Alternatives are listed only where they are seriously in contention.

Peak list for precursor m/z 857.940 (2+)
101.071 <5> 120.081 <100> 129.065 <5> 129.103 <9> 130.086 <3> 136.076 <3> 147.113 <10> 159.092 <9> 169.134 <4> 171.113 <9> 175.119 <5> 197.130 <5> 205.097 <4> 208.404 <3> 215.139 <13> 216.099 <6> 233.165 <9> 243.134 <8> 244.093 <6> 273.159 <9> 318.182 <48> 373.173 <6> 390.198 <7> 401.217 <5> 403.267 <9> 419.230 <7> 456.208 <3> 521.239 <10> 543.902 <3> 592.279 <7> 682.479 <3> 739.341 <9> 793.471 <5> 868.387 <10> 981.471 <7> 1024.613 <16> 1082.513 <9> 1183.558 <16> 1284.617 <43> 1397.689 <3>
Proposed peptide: LGFITTTLEFAMQDK (99%)
Calculated monoisotopic mass: 1713.8648 Da
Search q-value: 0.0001
Order not fixed by the main ion series: L1-G2, Q13-D14
Annotation:
101.071 <5>[immonium Q] 120.081 <100>[immonium F] 129.065 <5>[?] 129.103 <9>[y(1)-H2O] 130.086 <3>[y(1)-NH3] 136.076 <3>[?] 147.113 <10>[y(1)] 159.092 <9>[?] 169.134 <4>[?] 171.113 <9>[b(2)] 175.119 <5>[?] 197.130 <5>[internal-IT-H2O] 205.097 <4>[internal-GF] 208.404 <3>[?] 215.139 <13>[internal-IT] 216.099 <6>[internal-QD-CO] 233.165 <9>[?] 243.134 <8>[internal-LE] 244.093 <6>[internal-QD] 273.159 <9>[?] 318.182 <48>[b(3)] 373.173 <6>[y(3)-NH3] 390.198 <7>[y(3)] 401.217 <5>[?] 403.267 <9>[?] 419.230 <7>[internal-GFIT] 456.208 <3>[?] 521.239 <10>[y(4)] 543.902 <3>[?] 592.279 <7>[y(5)] 682.479 <3>[?] 739.341 <9>[y(6)] 793.471 <5>[?] 868.387 <10>[y(7)] 981.471 <7>[y(8)] 1024.613 <16>[?] 1082.513 <9>[y(9)] 1183.558 <16>[y(10)] 1284.617 <43>[y(11)] 1397.689 <3>[y(12)]

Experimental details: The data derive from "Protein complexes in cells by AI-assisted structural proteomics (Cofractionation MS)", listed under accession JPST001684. The sample was sourced from Bacillus subtilis subsp. subtilis str. 168. Experimental condition: strain: 168. Enzyme used for proteolysis: trypsin. The experiment used Q Exactive as its mass spectrometer.